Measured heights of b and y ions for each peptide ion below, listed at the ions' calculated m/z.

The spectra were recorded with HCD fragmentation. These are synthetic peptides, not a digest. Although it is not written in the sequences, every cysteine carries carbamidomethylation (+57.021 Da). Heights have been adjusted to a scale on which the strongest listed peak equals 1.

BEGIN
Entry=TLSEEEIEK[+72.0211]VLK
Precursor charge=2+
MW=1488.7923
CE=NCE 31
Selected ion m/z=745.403
> 147.113 0.289 <y(1)>
> 215.139 1.000 <b(2)>
> 260.197 0.138 <y(2)>
> 302.171 0.130 <b(3)>
> 359.265 0.076 <y(3)>
> 401.258 0.037 <y(6)++>
> 530.300 0.041 <y(8)++>
> 559.381 0.126 <y(4)>
> 560.256 0.024 <b(5)>
> 638.338 0.018 <y(10)++>
> 688.424 0.231 <y(5)>
> 689.299 0.031 <b(6)>
> 694.880 0.004 <y(11)++>
> 801.508 0.135 <y(6)>
> 930.551 0.216 <y(7)>
> 931.425 0.006 <b(8)>
> 1059.593 0.168 <y(8)>
> 1131.542 0.002 <b(9)>
> 1188.636 0.108 <y(9)>
> 1230.610 0.067 <b(10)>
> 1275.668 0.452 <y(10)>
END

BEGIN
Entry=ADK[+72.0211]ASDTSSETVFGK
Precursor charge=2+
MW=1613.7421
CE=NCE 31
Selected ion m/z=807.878
> 147.113 0.405 <y(1)>
> 187.071 0.023 <b(2)>
> 204.134 0.235 <y(2)>
> 351.203 0.652 <y(3)>
> 387.187 1.000 <b(3)>
> 450.271 0.167 <y(4)>
> 458.225 0.233 <b(4)>
> 545.257 0.135 <b(5)>
> 551.319 0.239 <y(5)>
> 714.846 0.031 <y(13)++>
> 767.393 0.096 <y(7)>
> 772.360 0.104 <y(14)++>
> 854.425 0.211 <y(8)>
> 935.395 0.046 <b(9)>
> 955.473 0.221 <y(9)>
> 1064.438 0.005 <b(10)>
> 1070.500 0.178 <y(10)>
> 1157.532 0.615 <y(11)>
> 1228.569 0.576 <y(12)>
END

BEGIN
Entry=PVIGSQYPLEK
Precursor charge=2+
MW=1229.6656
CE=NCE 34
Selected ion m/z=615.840
> 147.113 0.267 <y(1)>
> 197.128 1.000 <b(2)>
> 276.155 0.103 <y(2)>
> 310.213 0.084 <b(3)>
> 367.234 0.051 <b(4)>
> 389.239 0.045 <y(3)>
> 486.292 1.000 <y(4)>
> 582.325 0.031 <b(6)>
> 649.356 0.196 <y(5)>
> 777.414 0.054 <y(6)>
> 864.446 0.134 <y(7)>
> 921.468 0.694 <y(8)>
> 1034.552 0.805 <y(9)>
> 1133.620 0.181 <y(10)>
END